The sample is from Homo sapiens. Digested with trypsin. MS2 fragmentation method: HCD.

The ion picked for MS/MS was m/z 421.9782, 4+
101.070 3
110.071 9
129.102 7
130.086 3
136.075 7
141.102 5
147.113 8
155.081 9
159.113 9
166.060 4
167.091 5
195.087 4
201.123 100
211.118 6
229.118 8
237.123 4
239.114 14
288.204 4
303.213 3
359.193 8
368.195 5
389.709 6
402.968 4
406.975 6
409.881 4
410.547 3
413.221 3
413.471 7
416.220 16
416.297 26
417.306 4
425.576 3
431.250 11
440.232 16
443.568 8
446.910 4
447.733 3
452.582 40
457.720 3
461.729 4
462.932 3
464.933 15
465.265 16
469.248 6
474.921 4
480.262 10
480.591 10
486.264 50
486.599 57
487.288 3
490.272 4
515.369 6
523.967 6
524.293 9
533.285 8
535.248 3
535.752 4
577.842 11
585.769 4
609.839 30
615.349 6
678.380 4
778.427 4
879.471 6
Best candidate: DITHGNRQM(ox)TVIRK
Conf.: confident
Modifications: oxidation on M9
Chemical formula: C69H121N25O22S
Precursor mass error: -0.1 ppm
Explained intensity: 61%
Protein match: Large ribosomal subunit protein mL49 (MRPL49, Q13405)
Organism: Homo sapiens
Neutral mass: 1683.884 Da
Order taken from the database: G5-Q8
Peak labels: 147.11 is y_1, 303.21 is y_2, 416.30 is y_3, 515.37 is y_4, 609.84 is y_10++, 452.58 is y_11+++, 486.26 is y_12+++, 523.97 is y_13+++, 229.12 is b_2, 461.73 is b_8++, 535.25 is b_9++, 585.77 is b_10++, 129.10 is y_1-H2O, 130.09 is y_1-NH3, 577.84 is y_10-CH4SO++, 201.12 is a_2, 167.09 is internal-HG-CO, 195.09 is internal-HG, 211.12 is internal-TH-CO, 239.11 is internal-TH, 101.07 is imm(Q), 110.07 is imm(H), 486.60 is y_12+++ M+1, 535.75 is b_9++ M+1